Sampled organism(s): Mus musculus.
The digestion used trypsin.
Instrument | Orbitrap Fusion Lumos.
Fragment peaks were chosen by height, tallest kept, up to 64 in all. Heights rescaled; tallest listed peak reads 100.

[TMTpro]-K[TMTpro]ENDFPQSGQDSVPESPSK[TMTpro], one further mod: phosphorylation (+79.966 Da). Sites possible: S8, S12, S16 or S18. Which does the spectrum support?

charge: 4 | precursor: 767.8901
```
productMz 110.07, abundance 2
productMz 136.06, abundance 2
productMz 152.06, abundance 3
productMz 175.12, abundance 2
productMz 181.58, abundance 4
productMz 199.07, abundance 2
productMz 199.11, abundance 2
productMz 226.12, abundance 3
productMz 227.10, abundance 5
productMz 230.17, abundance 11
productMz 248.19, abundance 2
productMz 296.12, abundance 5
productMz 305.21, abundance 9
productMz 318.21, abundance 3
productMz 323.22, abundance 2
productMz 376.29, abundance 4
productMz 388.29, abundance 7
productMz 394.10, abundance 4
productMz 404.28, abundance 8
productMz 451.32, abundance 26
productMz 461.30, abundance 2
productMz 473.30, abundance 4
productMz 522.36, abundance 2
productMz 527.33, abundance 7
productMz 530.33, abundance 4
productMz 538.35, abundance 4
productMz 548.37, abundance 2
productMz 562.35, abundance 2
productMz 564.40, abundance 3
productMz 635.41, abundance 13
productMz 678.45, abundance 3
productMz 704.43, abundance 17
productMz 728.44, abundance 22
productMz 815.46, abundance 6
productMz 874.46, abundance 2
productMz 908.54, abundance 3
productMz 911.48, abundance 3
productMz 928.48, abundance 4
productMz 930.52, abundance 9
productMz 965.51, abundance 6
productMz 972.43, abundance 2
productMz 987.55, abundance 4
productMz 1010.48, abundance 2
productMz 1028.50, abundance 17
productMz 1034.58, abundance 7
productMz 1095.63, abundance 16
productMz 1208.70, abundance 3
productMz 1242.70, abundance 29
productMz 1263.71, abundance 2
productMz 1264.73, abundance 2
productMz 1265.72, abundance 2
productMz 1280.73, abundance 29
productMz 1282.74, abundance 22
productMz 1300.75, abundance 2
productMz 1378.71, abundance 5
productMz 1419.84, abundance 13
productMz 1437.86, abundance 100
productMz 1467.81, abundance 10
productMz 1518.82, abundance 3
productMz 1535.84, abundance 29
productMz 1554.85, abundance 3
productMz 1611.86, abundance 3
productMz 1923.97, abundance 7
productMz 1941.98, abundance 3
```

ion(s): y3(2+) at 318.21, y2 at 538.35 and y3 at 635.41 | fits: S16 | does not fit: S18. S16 fits y6 at 1028.50 and b12 at 1941.98; the alternative, S12, fails to. S16, not S8, is consistent with y6 at 1028.50, b9 at 1611.86 and b12 at 1941.98. The location is S16: [TMTpro]-K[TMTpro]ENDFPQSGQDSVPES[Phospho]PSK[TMTpro].

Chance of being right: 99%
Assigned peaks: 305.21 tag ion, 318.21 y3(2+), 394.10 PES[Phospho] internal, 451.32 y1, 538.35 y2, 635.41 y3, 704.43 y4-98, 930.52 y6-98, 1010.48 y6-18, 1028.50 y6, 1095.63 b4, 1242.70 b5, 1467.81 b7, 1554.85 b8, 1611.86 b9, 1923.97 b12-18, 1941.98 b12